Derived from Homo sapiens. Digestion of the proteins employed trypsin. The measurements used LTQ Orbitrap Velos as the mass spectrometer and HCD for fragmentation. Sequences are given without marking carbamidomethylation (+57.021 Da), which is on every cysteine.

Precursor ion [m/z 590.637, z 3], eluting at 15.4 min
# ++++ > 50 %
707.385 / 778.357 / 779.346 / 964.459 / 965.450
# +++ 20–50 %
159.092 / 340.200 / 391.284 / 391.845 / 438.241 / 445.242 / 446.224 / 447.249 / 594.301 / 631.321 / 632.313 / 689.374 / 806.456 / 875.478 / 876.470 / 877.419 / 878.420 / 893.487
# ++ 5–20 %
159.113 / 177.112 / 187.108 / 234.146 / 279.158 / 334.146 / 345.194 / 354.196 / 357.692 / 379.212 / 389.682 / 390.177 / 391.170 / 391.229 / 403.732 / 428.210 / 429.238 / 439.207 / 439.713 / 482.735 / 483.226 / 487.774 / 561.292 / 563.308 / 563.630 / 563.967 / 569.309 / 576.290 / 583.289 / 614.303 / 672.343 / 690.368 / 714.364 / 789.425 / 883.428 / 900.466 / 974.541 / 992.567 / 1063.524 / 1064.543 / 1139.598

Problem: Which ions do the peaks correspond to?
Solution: 234.146 is y(2) | 445.242 is y(4) | 631.321 is y(5) | 778.357 is y(6) | 389.682 is y(6)^2 | 877.419 is y(7) | 964.459 is y(8) | 482.735 is y(8)^2 | 1063.524 is y(9) | 379.212 is b(3) | 594.301 is b(6) | 707.385 is b(7) | 354.196 is b(7)^2 | 806.456 is b(8) | 403.732 is b(8)^2 | 893.487 is b(9) | 447.249 is b(9)^2 | 992.567 is b(10) | 1139.598 is b(11) | 428.210 is y(4)-NH3 | 614.303 is y(5)-NH3 | 714.364 is y(6)-CH4SO | 900.466 is y(8)-CH4SO | 576.290 is b(6)-H2O | 689.374 is b(7)-H2O | 690.368 is b(7)-NH3 | 345.194 is b(7)-H2O^2 | 789.425 is b(8)-NH3 | 875.478 is b(9)-H2O | 876.470 is b(9)-NH3 | 438.241 is b(9)-H2O^2 | 974.541 is b(10)-H2O | 487.774 is b(10)-H2O^2 | 561.292 is b(11)-H2O^2 | 569.309 is prec-CH4SO^3 | 159.113 is VS-CO internal | 187.108 is VS internal | 334.146 is SVM[Oxidation] internal | 159.092 is immonium W | 878.420 is y(7) 13C

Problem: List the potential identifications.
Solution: QLHAGSLVSVM[Oxidation]WPNSK
How sure: 99%

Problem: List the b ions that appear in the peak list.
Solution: b3, b6, b7, b8, b9, b10 and b11.

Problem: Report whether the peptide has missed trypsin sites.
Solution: Missed cleavages: none.

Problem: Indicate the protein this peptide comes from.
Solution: Mitofusin-2 (MFN2, O95140), residues 172 to 187.

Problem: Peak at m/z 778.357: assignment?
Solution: m/z 778.357 is due to y(6), that is, the last 6 residues (MWPNSK), charge 1+.